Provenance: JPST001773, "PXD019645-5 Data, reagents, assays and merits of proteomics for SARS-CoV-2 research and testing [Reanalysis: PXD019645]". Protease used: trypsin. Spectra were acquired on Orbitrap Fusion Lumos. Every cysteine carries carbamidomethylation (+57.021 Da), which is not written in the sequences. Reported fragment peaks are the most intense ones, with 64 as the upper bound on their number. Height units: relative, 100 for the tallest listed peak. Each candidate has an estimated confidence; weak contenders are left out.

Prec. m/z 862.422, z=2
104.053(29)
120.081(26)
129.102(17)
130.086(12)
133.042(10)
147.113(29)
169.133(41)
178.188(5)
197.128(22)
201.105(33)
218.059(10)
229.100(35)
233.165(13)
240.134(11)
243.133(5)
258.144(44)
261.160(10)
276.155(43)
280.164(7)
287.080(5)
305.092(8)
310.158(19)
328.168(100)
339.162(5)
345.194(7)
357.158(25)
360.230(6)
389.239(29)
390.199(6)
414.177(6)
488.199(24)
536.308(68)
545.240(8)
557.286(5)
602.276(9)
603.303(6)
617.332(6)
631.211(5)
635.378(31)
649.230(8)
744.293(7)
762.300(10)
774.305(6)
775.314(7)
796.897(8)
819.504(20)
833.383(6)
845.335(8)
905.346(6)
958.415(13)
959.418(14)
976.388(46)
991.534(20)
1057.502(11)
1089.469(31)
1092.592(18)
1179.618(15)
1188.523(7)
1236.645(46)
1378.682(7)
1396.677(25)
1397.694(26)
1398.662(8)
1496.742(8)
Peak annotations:
- y1, 147.113
- y2, 276.155
- y3, 389.239
- y4, 536.308
- y5, 635.378
- y7, 819.504
- y9, 991.534
- y10, 1092.592
- y11, 1179.618
- y12, 1236.645
- y13, 1396.677
- y15^2, 796.897
- b2, 229.100
- b3, 328.168
- b4, 488.199
- b9, 905.346
- b10, 976.388
- b11, 1089.469
- b12, 1188.523
- y1-H2O, 129.102
- y1-NH3, 130.086
- y2-H2O, 258.144
- b3-H2O, 310.158
- a2, 201.105
- int. PV-CO, 169.133
- int. PV, 197.128
- int. CG, 218.059
- int. FI-CO, 233.165
- int. IE, 243.133
- int. FI, 261.160
- int. CGS-H2O, 287.080
- int. CGS, 305.092
- int. PVC, 357.158
- int. LVF, 360.230
- int. FIE, 390.199
- int. PVCG, 414.177
- M immonium, 104.053
- F immonium, 120.081
- C(cam) immonium, 133.042
Candidate: MPVCGSTGDALVFIEK
P(correct): 0.99
Mods: only the fixed ones | Formula: C75H122N18O24S2 | Explained intensity: 82% | Observed mass: 1722.829 Da | Stretches of unproven order: G8-D9